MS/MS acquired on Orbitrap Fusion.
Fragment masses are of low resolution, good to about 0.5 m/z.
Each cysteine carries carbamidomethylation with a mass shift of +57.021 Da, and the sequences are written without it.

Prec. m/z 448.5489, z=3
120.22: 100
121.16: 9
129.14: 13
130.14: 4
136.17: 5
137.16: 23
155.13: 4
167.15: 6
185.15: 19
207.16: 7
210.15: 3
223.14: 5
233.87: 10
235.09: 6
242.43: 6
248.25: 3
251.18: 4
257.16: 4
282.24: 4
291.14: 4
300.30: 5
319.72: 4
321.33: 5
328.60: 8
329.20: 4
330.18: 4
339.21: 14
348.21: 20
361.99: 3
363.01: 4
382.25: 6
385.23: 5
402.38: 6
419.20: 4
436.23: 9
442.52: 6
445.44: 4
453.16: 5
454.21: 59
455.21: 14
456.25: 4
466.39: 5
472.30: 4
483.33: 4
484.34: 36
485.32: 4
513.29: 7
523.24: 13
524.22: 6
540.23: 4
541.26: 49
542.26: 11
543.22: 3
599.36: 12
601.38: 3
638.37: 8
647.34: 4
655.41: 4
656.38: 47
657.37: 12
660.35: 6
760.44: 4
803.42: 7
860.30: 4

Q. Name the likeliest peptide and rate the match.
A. R[Label:13C(6)15N(4)]GDDSFGDK[Label:13C(6)15N(2)]YR[Label:13C(6)15N(4)] 99%

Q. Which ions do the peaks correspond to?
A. 185.15: y1 +R[Label:13C(6)15N(4)]; 348.21: y2 +Y; 484.34: y3 +K[Label:13C(6)15N(2)]; 599.36: y4 +D; 656.38: y5 +G; 803.42: y6 +F; 402.38: y6++; 339.21: b3 +R[Label:13C(6)15N(4)]GD; 454.21: b4 +D; 541.26: b5 +S; 860.30: b8 +FGD; 167.15: y1-H2O; 638.37: y5-H2O; 207.16: b2-NH3; 436.23: b4-H2O; 523.24: b5-H2O; 120.22: immonium F; 136.17: immonium Y; 455.21: b4 13C; 485.32: y3 13C; 542.26: b5 13C; 657.37: y5 13C

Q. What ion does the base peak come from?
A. The peak at m/z 120.22 is assigned to immonium F, which represents the immonium ion of phenylalanine.